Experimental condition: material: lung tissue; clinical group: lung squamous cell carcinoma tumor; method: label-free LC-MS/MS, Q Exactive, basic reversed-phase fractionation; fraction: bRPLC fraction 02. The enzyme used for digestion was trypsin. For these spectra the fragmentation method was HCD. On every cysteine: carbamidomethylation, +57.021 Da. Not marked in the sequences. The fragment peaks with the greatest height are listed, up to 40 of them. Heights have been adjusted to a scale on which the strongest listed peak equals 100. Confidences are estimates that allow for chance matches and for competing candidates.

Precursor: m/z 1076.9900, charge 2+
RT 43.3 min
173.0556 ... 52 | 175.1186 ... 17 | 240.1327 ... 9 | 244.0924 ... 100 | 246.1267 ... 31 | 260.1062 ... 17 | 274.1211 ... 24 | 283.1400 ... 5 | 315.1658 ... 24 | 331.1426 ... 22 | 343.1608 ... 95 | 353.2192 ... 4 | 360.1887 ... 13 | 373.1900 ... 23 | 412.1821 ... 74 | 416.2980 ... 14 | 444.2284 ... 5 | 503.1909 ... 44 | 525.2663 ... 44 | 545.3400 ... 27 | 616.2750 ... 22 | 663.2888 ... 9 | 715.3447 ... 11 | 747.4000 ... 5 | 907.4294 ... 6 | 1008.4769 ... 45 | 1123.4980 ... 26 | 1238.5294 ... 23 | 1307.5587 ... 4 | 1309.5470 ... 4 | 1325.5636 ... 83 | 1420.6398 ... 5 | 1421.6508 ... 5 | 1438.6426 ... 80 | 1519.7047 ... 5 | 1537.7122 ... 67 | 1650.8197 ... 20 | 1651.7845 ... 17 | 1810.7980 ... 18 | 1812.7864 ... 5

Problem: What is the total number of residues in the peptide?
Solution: It has 18 residues.

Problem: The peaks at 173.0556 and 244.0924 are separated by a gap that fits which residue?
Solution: Difference 71.0368, in line with alanine (A) (residue mass 71.0371).

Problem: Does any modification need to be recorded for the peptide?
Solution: Yes. Mods: carbamylation on the N-terminus.

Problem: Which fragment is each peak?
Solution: 175.1186 = y1 +R, 416.2980 = y3 +KI, 545.3400 = y4 +E, 747.4000 = y6 +SD, 907.4294 = y7 +C, 1008.4769 = y8 +T, 1123.4980 = y9 +D, 1238.5294 = y10 +D, 1325.5636 = y11 +S, 663.2888 = y11^2+, 1438.6426 = y12 +L, 1537.7122 = y13 +V, 173.0556 = b1 +[Carbamyl]-E, 244.0924 = b2 +A, 343.1608 = b3 +V, 503.1909 = b4 +C, 616.2750 = b5 +I, 715.3447 = b6 +V, 1307.5587 = y11-H2O, 1420.6398 = y12-H2O, 1519.7047 = y13-H2O, 315.1658 = a3, 246.1267 = internal CI-CO, 260.1062 = internal VC, 274.1211 = internal CI, 331.1426 = internal AVC, 373.1900 = internal VCI, 444.2284 = internal AVCI, 1421.6508 = y12-H2O iso1

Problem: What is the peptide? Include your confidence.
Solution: [Carbamyl]-EAVCIVLSDDTCSDEKIR, probability 90%

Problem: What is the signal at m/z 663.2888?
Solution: The m/z 663.2888 peak is y11^2+, meaning the last 11 residues (SDDTCSDEKIR), charge 2+.

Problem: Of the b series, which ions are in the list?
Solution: b1, b2, b3, b4, b5 and b6.

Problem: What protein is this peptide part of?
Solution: Transitional endoplasmic reticulum ATPase (VCP, P55072), residues 66 to 83.

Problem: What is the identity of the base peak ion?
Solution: Assignment for m/z 244.0924: b2, i.e. the first 2 residues (EA), charge 1+.